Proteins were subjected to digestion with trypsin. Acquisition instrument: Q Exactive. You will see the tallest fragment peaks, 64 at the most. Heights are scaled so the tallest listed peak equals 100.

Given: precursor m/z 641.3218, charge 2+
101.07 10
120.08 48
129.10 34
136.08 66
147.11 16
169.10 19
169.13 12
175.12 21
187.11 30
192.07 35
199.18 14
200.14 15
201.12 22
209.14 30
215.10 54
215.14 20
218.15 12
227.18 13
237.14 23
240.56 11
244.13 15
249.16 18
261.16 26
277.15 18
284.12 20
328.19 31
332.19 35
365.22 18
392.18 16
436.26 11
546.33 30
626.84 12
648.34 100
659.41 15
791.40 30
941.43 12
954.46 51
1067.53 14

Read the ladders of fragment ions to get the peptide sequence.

The precursor's neutral mass is 1280.629 Da, given m/z 641.3218 and charge 2+.

In the y series, reading runs from the C-terminus and begins at water plus a proton (19.018):
y1 147.11: +128.09 = K
y2 218.15: +71.04 = A
y3 365.22: +147.07 = F
y4 436.26: +71.04 = A
y6 648.34: +212.08 = maybe D + P; order not shown
y7 791.40: +143.06 = E(+14.02)
y8 954.46: +163.06 = Y
y9 1067.53: +113.07 = L/I
From the final y ion to the whole peptide (MH+): 214.11 = maybe D + V; order not shown

Beginning at a proton (1.007), read the b ions from the N-terminus:
b2 215.10: +214.09 = maybe D + V; order not shown
b3 328.19: +113.09 = L/I

So far the sequence reads <214.09>LYE(me)<212.08>AFAK, with masses in place of the unread parts. Mass does not tell L from I, so L stands for either.

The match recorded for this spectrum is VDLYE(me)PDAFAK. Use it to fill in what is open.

- VD: calculated 214.095, observed 214.09
- PD: calculated 212.080, observed 212.08
The whole peptide comes to 1280.629 Da, against 1280.629 measured.

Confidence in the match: 0.90
Ion assignments: 120.08 (immonium F), 129.10 (y1-H2O+), 136.08 (immonium Y), 147.11 (y1+), 187.11 (a2+), 200.14 (y2-H2O+), 201.12 (y2-NH3+), 215.10 (b2+), 218.15 (y2+), 249.16 (int. LY-CO), 277.15 (int. LY), 284.12 (int. PDA), 328.19 (b3+), 365.22 (y3+), 392.18 (int. DLY), 436.26 (y4+), 648.34 (y6+), 791.40 (y7+), 954.46 (y8+), 1067.53 (y9+)